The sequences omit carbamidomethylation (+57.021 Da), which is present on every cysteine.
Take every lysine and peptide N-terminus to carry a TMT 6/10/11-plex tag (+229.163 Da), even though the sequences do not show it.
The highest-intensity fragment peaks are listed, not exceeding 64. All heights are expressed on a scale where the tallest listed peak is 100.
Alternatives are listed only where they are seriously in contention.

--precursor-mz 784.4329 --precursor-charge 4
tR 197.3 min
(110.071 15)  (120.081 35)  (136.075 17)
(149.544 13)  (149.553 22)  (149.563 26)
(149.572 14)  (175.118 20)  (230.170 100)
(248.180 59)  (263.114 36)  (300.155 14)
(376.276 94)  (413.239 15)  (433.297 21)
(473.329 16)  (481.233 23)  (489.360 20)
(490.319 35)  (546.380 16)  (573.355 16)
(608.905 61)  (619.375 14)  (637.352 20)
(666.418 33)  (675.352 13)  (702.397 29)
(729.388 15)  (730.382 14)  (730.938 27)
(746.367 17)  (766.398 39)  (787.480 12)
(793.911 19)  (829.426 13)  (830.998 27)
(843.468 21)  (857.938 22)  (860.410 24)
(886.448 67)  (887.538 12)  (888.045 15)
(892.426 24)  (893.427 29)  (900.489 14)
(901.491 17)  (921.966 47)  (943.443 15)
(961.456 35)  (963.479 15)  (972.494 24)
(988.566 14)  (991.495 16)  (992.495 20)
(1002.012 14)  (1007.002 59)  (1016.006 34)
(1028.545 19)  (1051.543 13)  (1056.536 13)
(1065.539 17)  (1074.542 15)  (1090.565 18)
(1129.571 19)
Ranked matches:
1) WNTDNTLGTEISLEN[Deamidated]KLAEGLK (prob. 98%)
Mods: deamidation on N15
Chemical formula: C130[13C]12H231N30[15N]3O45
Share of listed intensity explained: 34%
Backbone bonds with an ion: 13 of 21
Precursor neutral mass: 3133.702 Da
Residues the ladder does not order: W1-D4, G8-E10, K16-E19
Assigned peaks: 376.276 -> y1 | 489.360 -> y2 | 546.380 -> y3 | 608.905 -> y7^2+ | 666.418 -> y8^2+ | 730.938 -> y9^2+ | 787.480 -> y10^2+ | 830.998 -> y11^2+ | 887.538 -> y12^2+ | 746.367 -> b4 | 860.410 -> b5 | 961.456 -> b6 | 1074.542 -> b7 | 943.443 -> b6-H2O | 1056.536 -> b7-H2O | 300.155 -> int. EGL | 230.170 -> whole tag | 888.045 -> y12^2+ isotope

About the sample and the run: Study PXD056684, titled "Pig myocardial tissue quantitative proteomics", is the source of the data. The sample is from Sus scrofa domesticus. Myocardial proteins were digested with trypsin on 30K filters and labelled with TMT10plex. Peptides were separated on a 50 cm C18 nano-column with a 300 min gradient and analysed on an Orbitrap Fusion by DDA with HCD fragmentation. Conditions of this sample: strain: Large White; material: myocardial tissue. The peptides come from proteins digested with trypsin. How were the spectra acquired? On Orbitrap Fusion, using HCD.